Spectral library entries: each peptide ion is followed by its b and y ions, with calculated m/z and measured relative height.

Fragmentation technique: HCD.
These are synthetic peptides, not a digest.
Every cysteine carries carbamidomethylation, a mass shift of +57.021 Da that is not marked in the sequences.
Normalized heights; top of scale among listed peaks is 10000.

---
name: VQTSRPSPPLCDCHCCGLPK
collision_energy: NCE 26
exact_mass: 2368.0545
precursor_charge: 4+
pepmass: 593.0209
mz: [228.134, 244.166, 286.661, 329.182, 357.250, 378.704, 414.271, 436.199, 516.215, 538.561, 573.728, 653.743, 669.827, 680.967, 709.306, 710.285, 714.650, 734.332, 756.400, 757.336, 758.812, 807.338, 871.391, 899.381, 1006.913, 1146.449]
intensity: [1866, 1100, 128, 117, 46, 82, 39, 127, 754, 378, 56, 162, 61, 663, 243, 119, 10000, 143, 202, 3179, 611, 261, 76, 111, 65, 68]
ion: ["b2", "y2", "b5^2", "b3", "y3", "b7^2", "y4", "y7^2", "y8^2", "y13^3", "y9^2", "y10^2", "b12^2", "y17^3", "b18^3", "y11^2", "y18^3", "y6", "b7", "y19^3", "y12^2", "y13^2", "y7", "y15^2", "b17^2", "y9"]

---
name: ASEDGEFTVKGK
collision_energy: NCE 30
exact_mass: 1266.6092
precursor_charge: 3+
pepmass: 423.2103
mz: [147.113, 159.076, 204.134, 266.676, 332.229, 340.211, 431.298, 433.243, 490.756, 532.345, 555.277, 598.793, 679.414, 808.456, 865.478, 980.505]
intensity: [3174, 6245, 4548, 392, 4856, 2581, 3613, 6890, 10000, 6440, 5220, 8887, 6992, 1087, 2812, 3057]
ion: ["y1", "b2", "y2", "y5^2", "y3", "y6^2", "y4", "y8^2", "y9^2", "y5", "y10^2", "y11^2", "y6", "y7", "y8", "y9"]

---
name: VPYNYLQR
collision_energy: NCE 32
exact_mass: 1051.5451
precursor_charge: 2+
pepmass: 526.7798
mz: [175.119, 197.128, 303.178, 360.192, 416.262, 428.719, 474.235, 477.246, 579.325, 637.298, 693.368, 750.382, 856.431, 953.484]
intensity: [682, 974, 523, 113, 944, 127, 122, 10000, 1833, 74, 6147, 25, 6953, 2957]
ion: ["y1", "b2", "y2", "b3", "y3", "y6^2", "b4", "y7^2", "y4", "b5", "y5", "b6", "y6", "y7"]

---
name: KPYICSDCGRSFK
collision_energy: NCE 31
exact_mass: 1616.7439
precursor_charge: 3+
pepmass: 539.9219
mz: [147.113, 377.687, 558.732, 594.336, 615.274, 662.792, 696.805, 736.326, 745.332, 754.366, 864.392, 869.393, 956.425, 1116.456, 1229.540]
intensity: [1873, 2189, 2007, 835, 2023, 1213, 4348, 2076, 10000, 1744, 1219, 995, 1749, 2286, 1008]
ion: ["y1", "y6^2", "y9^2", "y5", "y10^2", "b11^2", "y11^2", "b12^2", "y12^2", "y6", "b7", "y7", "y8", "y9", "y10"]

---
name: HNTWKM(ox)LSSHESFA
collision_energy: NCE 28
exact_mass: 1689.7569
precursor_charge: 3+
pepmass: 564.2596
mz: [237.123, 252.109, 324.155, 334.169, 353.157, 407.687, 464.229, 539.236, 551.261, 576.771, 590.257, 619.790, 667.331, 677.289, 684.312, 720.335, 727.828, 764.321, 801.362, 877.405, 1024.440, 1101.515]
intensity: [10000, 8509, 1622, 561, 3529, 1328, 7504, 3685, 1090, 601, 1080, 5195, 7705, 1894, 5268, 3920, 9581, 3906, 1674, 2990, 1353, 641]
ion: ["y2", "b2", "y3", "b5^2", "b3", "b6^2", "b7^2", "b4", "b9^2", "y10^2", "y5", "b10^2", "b5", "y6", "b11^2", "y12^2", "b12^2", "y7", "b13^2", "y8", "y9", "b9"]

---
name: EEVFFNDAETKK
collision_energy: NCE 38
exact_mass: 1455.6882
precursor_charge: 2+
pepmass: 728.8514
mz: [147.113, 259.092, 275.208, 358.161, 376.255, 476.740, 505.298, 550.275, 576.335, 691.362, 805.405, 952.473, 1099.542, 1198.610]
intensity: [853, 10000, 1569, 1400, 3137, 199, 1087, 110, 2126, 1404, 2651, 3347, 2461, 370]
ion: ["y1", "b2", "y2", "b3", "y3", "y8^2", "y4", "y9^2", "y5", "y6", "y7", "y8", "y9", "y10"]